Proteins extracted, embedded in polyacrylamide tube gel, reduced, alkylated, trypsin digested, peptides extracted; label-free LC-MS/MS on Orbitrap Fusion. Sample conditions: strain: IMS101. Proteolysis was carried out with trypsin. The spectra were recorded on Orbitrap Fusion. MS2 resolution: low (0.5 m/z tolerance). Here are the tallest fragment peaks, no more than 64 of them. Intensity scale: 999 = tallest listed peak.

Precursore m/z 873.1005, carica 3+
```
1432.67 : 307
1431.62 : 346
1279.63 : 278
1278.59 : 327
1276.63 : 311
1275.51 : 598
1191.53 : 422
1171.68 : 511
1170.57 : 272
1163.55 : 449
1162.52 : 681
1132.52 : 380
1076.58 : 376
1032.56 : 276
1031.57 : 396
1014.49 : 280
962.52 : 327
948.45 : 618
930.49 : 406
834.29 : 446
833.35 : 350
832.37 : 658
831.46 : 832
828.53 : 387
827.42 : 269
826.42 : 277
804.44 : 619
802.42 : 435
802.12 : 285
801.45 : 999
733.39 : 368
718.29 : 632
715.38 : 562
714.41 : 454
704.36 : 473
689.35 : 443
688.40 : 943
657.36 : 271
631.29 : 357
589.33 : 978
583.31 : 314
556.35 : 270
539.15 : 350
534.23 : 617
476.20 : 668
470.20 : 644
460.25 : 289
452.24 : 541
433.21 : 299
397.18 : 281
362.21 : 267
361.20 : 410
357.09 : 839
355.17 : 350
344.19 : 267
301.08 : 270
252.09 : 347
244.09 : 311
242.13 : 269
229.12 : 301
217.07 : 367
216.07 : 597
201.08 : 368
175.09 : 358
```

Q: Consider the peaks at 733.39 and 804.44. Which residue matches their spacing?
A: That is a gap of 71.05, so it matches alanine (A) (residue mass 71.04).

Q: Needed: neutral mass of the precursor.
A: The expression (m/z − 1.00728) × 3 evaluates to 2616.280 Da.

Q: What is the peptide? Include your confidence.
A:
* GGHISPIAAYNEESDQFLVLDVSR: almost certain

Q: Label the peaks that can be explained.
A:
ion	m/z
y1	175.09
b3	252.09
y3-NH3	344.19
y3	361.20
b5	452.24
y4	476.20
y5	589.33
y6	688.40
y6 M+1	689.35
y12++	704.36
b8-H2O	715.38
b8	733.39
y7	801.45
b9	804.44
y8	948.45
y9	1076.58
y10	1191.53
y11	1278.59
y11 M+1	1279.63

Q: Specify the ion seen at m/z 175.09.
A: Assignment for m/z 175.09: y1, i.e. the last residue (R), charge 1+.

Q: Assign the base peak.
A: Identity of m/z 801.45: y7 - the last 7 residues (LVLDVSR), charge 1+.

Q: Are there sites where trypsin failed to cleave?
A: The peptide contains none.